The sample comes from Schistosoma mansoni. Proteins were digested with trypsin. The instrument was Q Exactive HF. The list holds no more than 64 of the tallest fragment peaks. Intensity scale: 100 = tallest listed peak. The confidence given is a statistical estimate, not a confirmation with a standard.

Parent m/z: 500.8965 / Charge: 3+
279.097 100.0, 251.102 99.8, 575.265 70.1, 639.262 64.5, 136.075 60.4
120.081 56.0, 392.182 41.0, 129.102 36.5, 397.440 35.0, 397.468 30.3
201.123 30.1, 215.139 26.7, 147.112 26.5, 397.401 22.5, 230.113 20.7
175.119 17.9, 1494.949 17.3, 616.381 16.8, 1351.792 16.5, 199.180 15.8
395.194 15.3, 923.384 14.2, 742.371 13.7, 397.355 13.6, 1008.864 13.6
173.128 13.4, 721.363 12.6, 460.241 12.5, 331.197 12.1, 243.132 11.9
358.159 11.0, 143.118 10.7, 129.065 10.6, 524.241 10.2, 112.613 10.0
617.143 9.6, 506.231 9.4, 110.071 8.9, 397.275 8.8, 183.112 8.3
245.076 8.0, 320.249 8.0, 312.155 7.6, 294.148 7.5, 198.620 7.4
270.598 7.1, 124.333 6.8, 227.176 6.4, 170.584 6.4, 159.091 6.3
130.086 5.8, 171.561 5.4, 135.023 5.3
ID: DYLLEDIDETM[Oxidation]K, probability 99%
PTMs: oxidation on M11; Formula: C64H101N13O26S; Precursor error: -1.6 ppm; Intensity explained: 52%; Bond coverage: 7 of 11
Annotation:
279.10 → b2
251.10 → a2
575.27 → y5-CH4SO
639.26 → y5
136.08 → imm. Y
392.18 → b3
129.10 → y1-H2O
147.11 → y1
395.19 → y3
460.24 → y4-CH4SO
331.20 → y3-CH4SO
358.16 → int(LED)
524.24 → y4
506.23 → y4-H2O
294.15 → y2
130.09 → y1-NH3